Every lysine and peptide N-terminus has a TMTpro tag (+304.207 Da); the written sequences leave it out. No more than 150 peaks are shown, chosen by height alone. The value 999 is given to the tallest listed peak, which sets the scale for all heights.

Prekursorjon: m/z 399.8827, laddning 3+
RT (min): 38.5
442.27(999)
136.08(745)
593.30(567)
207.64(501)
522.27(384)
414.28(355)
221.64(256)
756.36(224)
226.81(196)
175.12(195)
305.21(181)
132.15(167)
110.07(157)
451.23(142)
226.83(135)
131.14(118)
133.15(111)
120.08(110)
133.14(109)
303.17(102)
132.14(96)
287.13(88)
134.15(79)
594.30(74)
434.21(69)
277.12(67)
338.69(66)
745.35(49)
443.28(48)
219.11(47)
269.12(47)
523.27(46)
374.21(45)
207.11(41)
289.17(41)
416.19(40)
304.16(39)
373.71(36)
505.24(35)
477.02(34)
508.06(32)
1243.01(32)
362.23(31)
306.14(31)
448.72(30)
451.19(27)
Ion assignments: 175.12 y1 +R, 304.16 y2 +E, 451.23 y3 +F, 522.27 y4 +A, 593.30 y5 +A, 756.36 y6 +Y, 442.27 b1 +H, 221.64 b1++, 303.17 b2++ +Y, 338.69 b3++ +A, 374.21 b4++ +A, 287.13 y2-NH3, 434.21 y3-NH3, 505.24 y4-NH3, 414.28 a1, 219.11 int AF, 277.12 int FE, 306.14 int YAA, 110.07 Imm-H, 120.08 Imm-F, 136.08 Imm-Y, 305.21 tag ion, 131.14 reporter ion, 132.14 reporter ion, 132.15 reporter ion, 133.14 reporter ion, 133.15 reporter ion, 134.15 reporter ion, 443.28 b1 M+1, 523.27 y4 M+1, 594.30 y5 M+1
Peptide matches:
1. HYAAFER | confident, 99%
Modifications: only the fixed ones
Molecular formula: C49[13C]7H81N13[15N]2O14
Calculated monoisotopic mass: 1196.6263 Da
Error: -0.0 ppm
Matched intensity: 82%
Backbone bonds with an ion: 6 of 6
Measured neutral mass: 1196.626 Da
Order not shown by the fragments: none

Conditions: Proteins were digested with trypsin. The mass spectrometer used for acquisition was Orbitrap Fusion Lumos.